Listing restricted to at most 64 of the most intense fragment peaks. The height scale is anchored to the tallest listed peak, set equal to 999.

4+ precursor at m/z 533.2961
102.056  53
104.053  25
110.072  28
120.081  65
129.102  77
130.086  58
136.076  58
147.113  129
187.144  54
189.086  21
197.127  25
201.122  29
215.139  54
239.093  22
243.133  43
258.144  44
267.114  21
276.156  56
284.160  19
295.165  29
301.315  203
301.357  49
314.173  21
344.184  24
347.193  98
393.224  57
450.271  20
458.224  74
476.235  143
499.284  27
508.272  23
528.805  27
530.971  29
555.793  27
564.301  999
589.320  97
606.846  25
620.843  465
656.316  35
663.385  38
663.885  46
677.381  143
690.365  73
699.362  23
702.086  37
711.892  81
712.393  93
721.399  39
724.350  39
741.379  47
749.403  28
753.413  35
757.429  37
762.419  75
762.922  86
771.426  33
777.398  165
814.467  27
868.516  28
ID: INDRRIPFDLLSTLEAEK
Posterior probability: 99%
Close rivals: none
Elemental formula: C94H156N26O30
Calculated mass: 2129.1481 Da
Mass error: +3.4 ppm
Explained intensity: 76%
Source protein: Rho GTPase-activating protein 5 (Arhgap5, P97393)
Protein positions: 395-412
Protein's organism: Mus musculus
Precursor neutral mass: 2129.155 Da
Stretches of unproven order: I1-D9
Assignments:
102.056  53 [E immonium]
104.053  25 [?]
110.072  28 [?]
120.081  65 [F immonium]
129.102  77 [y(1)-18]
130.086  58 [y(1)-17]
136.076  58 [?]
147.113  129 [y(1)]
187.144  54 [TL-28 internal]
189.086  21 [ST internal]
197.127  25 [TL-18 internal]
201.122  29 [LS internal]
215.139  54 [TL internal]
239.093  22 [?]
243.133  43 [LE internal]
258.144  44 [y(2)-18]
267.114  21 [?]
276.156  56 [y(2)]
284.160  19 [?]
295.165  29 [y(5)^2+]
301.315  203 [?]
301.357  49 [?]
314.173  21 [LEA internal]
344.184  24 [TLE internal]
347.193  98 [y(3)]
393.224  57 [?]
450.271  20 [?]
458.224  74 [y(4)-18]
476.235  143 [y(4)]
499.284  27 [?]
508.272  23 [?]
528.805  27 [?]
530.971  29 [?]
555.793  27 [b(9)-17^2+]
564.301  999 [b(9)^2+]
589.320  97 [y(5)]
606.846  25 [?]
620.843  465 [b(10)^2+]
656.316  35 [?]
663.385  38 [?]
663.885  46 [?]
677.381  143 [b(11)^2+]
690.365  73 [y(6)]
699.362  23 [?]
702.086  37 [?]
711.892  81 [b(12)-18^2+]
712.393  93 [b(12)-17^2+]
721.399  39 [?]
724.350  39 [?]
741.379  47 [?]
749.403  28 [?]
753.413  35 [?]
757.429  37 [?]
762.419  75 [b(13)-18^2+]
762.922  86 [b(13)-18^2+ iso1]
771.426  33 [b(13)^2+]
777.398  165 [y(7)]
814.467  27 [?]
868.516  28 [?]

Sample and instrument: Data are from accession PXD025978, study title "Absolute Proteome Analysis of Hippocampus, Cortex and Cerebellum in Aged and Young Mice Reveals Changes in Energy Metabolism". The sample comes from Mus musculus. Sample details: strain: C57BL/10J; extract: SDS lysate, MED FASP LysC and trypsin digest. Proteins were digested with trypsin. Instrument: Q Exactive HF; fragmentation: HCD.